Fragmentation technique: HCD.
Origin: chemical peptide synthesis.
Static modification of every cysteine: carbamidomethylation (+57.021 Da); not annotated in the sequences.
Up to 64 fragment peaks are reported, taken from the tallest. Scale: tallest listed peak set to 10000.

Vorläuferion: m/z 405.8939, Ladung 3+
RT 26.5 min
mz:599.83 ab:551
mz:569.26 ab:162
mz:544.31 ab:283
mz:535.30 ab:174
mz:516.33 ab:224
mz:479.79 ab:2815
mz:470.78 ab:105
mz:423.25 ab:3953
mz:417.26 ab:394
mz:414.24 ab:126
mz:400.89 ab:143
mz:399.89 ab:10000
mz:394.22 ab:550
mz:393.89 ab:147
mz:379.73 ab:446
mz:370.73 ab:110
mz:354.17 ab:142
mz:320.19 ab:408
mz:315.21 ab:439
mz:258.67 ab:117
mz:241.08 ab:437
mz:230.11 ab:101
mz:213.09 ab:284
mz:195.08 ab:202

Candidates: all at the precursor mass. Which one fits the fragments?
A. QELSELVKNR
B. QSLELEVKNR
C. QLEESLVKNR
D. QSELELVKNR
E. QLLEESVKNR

Final answer: A, QELSELVKNR. Tally of matched b and y ions: 8 for A, 5 for B, 6 for C, 6 for D and 4 for E.

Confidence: 0.99
Matched peaks: 230.11 a2, 241.08 b2-NH3, 258.67 y4++, 315.21 y5++, 320.19 y8+++, 354.17 b3-NH3, 370.73 y6-H2O++, 379.73 y6++, 399.89 precursor-H2O+++, 414.24 y7-H2O++, 417.26 y3, 423.25 y7++, 470.78 y8-H2O++, 479.79 y8++, 516.33 y4, 535.30 y9-H2O++, 544.31 y9++, 569.26 b5-H2O